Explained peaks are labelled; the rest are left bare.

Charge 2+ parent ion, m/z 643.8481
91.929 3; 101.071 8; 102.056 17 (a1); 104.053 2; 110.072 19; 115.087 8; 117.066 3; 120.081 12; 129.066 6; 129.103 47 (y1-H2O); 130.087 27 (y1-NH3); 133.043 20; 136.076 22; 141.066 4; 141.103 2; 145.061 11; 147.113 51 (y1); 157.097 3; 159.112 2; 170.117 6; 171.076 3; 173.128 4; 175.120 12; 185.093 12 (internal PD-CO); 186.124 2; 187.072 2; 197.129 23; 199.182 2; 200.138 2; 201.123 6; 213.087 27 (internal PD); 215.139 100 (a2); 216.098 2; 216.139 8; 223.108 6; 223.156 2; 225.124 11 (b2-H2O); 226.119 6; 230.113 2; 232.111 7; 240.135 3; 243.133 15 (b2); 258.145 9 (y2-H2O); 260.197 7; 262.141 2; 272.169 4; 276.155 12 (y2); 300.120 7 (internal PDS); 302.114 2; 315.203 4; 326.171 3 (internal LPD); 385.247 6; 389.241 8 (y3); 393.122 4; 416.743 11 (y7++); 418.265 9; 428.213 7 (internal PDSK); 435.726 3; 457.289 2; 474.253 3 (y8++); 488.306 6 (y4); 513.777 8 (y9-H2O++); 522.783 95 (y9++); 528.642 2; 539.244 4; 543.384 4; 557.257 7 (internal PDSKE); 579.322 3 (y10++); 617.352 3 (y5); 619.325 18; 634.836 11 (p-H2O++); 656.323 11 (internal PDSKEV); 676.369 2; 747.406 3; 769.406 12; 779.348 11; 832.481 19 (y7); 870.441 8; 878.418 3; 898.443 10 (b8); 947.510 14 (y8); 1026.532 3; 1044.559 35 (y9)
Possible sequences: {"ELPDSKEVLEK": "very high, 99%"}
PTMs: none
Chemical formula: C56H95N13O21
Precursor error: +4.0 ppm
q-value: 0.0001
Species: Mus musculus
Precursor neutral mass: 1285.682 Da
Residues whose order the peaks leave open: S5-K6

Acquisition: organism=Mus musculus. Protein cleavage by trypsin. Instrument for these spectra: Q Exactive.